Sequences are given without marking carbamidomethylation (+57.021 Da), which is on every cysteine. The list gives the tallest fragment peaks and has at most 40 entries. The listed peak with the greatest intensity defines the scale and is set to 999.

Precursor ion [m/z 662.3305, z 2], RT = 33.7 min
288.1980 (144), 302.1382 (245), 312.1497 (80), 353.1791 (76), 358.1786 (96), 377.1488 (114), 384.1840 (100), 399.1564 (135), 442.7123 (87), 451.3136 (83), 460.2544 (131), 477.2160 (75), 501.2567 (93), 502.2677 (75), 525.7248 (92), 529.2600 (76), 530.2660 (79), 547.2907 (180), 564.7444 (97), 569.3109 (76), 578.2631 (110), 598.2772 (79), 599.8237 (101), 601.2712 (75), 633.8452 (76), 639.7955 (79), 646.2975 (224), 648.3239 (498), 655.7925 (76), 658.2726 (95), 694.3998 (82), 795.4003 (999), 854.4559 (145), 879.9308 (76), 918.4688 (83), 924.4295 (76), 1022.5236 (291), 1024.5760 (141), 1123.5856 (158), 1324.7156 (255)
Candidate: AQ(deam)TNIFTSGDIR (confidence 95%)
Mods: deamidation on Q2 | Mass error: -0.1 ppm | Bonds covered: 7 of 11 | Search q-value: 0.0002 | Organism: Caulobacter vibrioides | Precursor neutral mass: 1322.646 Da
Assigned peaks: 795.40 (y7); 648.32 (y6); 1022.52 (y9); 302.14 (b3); 547.29 (y5); 1123.59 (y10); 288.20 (y2); 399.16 (b4-NH3); 460.25 (y4); 530.27 (y5-NH3); 529.26 (b5)

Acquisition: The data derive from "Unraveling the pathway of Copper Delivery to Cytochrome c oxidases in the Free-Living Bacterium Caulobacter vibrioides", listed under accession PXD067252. Sample: Caulobacter vibrioides NA1000. Recorded for this sample: strain: NA1000; material: whole cells. Digestion protease: trypsin. Instrument of acquisition: timsTOF Pro.